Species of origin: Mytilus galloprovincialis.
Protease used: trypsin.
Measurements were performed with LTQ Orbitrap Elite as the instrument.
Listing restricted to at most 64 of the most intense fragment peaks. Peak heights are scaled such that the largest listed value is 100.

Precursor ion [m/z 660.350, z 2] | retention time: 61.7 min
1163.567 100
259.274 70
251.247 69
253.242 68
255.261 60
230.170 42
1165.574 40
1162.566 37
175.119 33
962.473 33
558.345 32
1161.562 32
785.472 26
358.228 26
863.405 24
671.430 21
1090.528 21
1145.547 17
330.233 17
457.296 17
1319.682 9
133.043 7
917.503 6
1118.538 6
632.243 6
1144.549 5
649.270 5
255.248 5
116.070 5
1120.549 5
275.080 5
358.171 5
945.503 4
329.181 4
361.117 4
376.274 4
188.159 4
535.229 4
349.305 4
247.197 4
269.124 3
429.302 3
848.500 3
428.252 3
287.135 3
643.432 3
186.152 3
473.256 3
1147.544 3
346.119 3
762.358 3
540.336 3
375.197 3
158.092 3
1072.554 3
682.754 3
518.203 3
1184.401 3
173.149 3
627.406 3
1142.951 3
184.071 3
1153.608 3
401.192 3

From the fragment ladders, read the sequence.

Precursor neutral mass is 1318.685 Da (m/z 660.350, charge state 2+).

y series, reading in from the C-terminus, initial value water plus a proton (19.018):
y1 175.119: +156.101 = R
y3 375.197: +200.078 = possibly A + E
y4 535.229: +160.032 = C(+57.02)
y5 649.270: +114.041 = N
y6 762.358: +113.088 = L/I
y7 863.405: +101.047 = T
y8 962.473: +99.068 = V
Whole peptide (MH+) minus the last y ion: 357.22 = Q with the terminal +229.16

We read the b series from the N-terminus, starting from a proton (1.007):
b1 358.228: +357.221 = Q with the terminal +229.16
b2 457.296: +99.068 = V
b3 558.345: +101.049 = T
b4 671.430: +113.085 = L/I
b5 785.472: +114.042 = N
b6 945.503: +160.031 = C(+57.02)
Subtracting water and the last b ion from MH+: 356.18 = a stretch of undetermined residues

Reading, N- to C-terminus: [TMT6plex]-QVTLNC[Carbamidomethyl]<gap 200.078>R (unresolved stretches are given as masses). L stands for leucine or isoleucine, which have the same mass.

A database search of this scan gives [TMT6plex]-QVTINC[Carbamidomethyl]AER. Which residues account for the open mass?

AE accounts for the 200.078 gap (calc. 200.080).
Peptide mass: 1318.687 Da (calculated).

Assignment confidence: near certain, 99%
Interpreted peaks: 230.170: intact tag | 175.119: y_1 | 962.473: y_8 | 558.345: b_3 | 785.472: b_5 | 358.228: b_1 | 863.405: y_7 | 671.430: b_4 | 330.233: a_1 | 457.296: b_2 | 133.043: C(cam) immonium | 917.503: a_6 | 632.243: y_5-NH3 | 649.270: y_5 | 358.171: y_3-NH3 | 945.503: b_6 | 329.181: int TIN | 361.117: int C[Carbamidomethyl]AE | 535.229: y_4 | 429.302: a_2 | 428.252: int VTIN | 287.135: y_2-NH3 | 643.432: a_4 | 346.119: int NC[Carbamidomethyl]A | 762.358: y_6 | 540.336: b_3-H2O | 375.197: y_3 | 158.092: y_1-NH3 | 518.203: y_4-NH3